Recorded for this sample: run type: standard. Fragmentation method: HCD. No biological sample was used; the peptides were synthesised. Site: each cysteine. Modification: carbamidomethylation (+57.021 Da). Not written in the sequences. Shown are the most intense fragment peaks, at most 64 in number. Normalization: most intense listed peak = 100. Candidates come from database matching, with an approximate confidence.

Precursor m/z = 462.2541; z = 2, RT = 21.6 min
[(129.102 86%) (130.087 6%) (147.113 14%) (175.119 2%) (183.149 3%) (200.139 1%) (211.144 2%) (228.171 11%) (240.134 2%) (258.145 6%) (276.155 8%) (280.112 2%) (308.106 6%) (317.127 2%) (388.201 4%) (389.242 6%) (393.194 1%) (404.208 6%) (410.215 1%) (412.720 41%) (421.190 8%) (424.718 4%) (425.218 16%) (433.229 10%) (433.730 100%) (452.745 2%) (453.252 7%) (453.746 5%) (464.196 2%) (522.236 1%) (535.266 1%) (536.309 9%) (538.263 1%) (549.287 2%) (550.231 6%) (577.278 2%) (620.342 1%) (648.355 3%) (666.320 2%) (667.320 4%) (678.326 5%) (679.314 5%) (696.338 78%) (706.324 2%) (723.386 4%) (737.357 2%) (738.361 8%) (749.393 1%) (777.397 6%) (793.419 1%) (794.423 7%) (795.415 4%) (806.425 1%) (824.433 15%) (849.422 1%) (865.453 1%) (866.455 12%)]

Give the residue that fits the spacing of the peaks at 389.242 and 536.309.
That is a gap of 147.067, so it matches phenylalanine (F) (residue mass 147.068).

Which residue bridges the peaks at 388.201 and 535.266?
Here the gap is 147.065, a match for phenylalanine (F) with its residue mass of 147.068.

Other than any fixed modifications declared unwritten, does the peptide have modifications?
No modification to report.

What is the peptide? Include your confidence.
1) VKCFLEK 99%

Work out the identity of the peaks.
y1 147.113; y2 276.155; y3 389.242; y4 536.309; y5 696.338; y6 824.433; y6^2+ 412.720; b2 228.171; b3 388.201; b4 535.266; b5 648.355; b6 777.397; y1-H2O 129.102; y1-NH3 130.087; y2-H2O 258.145; y5-H2O 678.326; y5-NH3 679.314; y6-H2O 806.425; y6-NH3^2+ 404.208; b2-NH3 211.144; precursor-H2O^2+ 453.252; precursor-NH3^2+ 453.746; CF-CO internal 280.112; CF internal 308.106; CFL internal 421.190; KCFL internal 549.287; CFLE internal 550.231

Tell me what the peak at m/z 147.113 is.
You are looking at y1 at m/z 147.113, which corresponds to the last residue (K), charge 1+.

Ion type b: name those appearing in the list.
b2, b3, b4, b5 and b6.